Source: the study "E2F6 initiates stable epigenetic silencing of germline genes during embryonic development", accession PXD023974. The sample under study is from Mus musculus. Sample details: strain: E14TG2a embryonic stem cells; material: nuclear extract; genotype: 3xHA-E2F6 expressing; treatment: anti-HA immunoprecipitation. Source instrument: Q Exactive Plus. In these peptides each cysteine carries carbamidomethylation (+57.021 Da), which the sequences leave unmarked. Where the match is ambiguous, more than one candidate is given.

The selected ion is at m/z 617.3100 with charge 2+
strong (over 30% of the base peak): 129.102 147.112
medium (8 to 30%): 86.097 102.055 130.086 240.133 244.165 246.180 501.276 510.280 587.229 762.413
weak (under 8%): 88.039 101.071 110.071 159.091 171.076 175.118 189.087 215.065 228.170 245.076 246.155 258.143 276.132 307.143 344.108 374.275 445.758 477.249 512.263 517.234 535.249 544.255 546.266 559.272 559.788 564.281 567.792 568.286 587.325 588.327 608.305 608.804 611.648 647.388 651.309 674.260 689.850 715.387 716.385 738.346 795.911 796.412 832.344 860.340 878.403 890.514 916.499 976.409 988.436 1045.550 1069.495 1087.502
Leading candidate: (+42.01)-GDEKDSWKVK (0.99)
Modifications: acetylation on the N-terminus
Molecular formula: C54H84N14O19
Calculated monoisotopic mass: 1232.6037 Da
Precursor error: +1.4 ppm
Bonds covered: 9 of 9
Source protein: Cyclin-dependent kinase 11B (Cdk11b, P24788)
Protein positions: 2-11
Organism: Mus musculus
Residues the ladder does not order: none
Labelled peaks: D immonium at 88.039; E immonium at 102.055; y1-H2O at 129.102; y1-NH3 at 130.086; y1 at 147.112; W immonium at 159.091; b2 at 215.065; y2-H2O at 228.170; int. EK-H2O at 240.133; int. DE at 245.076; y2 at 246.180; int. EK at 258.143; b3 at 344.108; y3 at 374.275; y7(2+) at 445.758; y8-H2O(2+) at 501.276; y8(2+) at 510.280; int. KDSW at 517.234; b9-H2O(2+) at 535.249; b9(2+) at 544.255; y9(2+) at 567.792; y9(2+) 13C at 568.286; b5 at 587.229; precursor-H2O(2+) at 608.305; precursor-H2O(2+) 13C at 608.804; y5 at 647.388; b6 at 674.260; y6 at 762.413; a7 at 832.344; b7 at 860.340; y7 at 890.514; b8 at 988.436; b9-H2O at 1069.495; b9 at 1087.502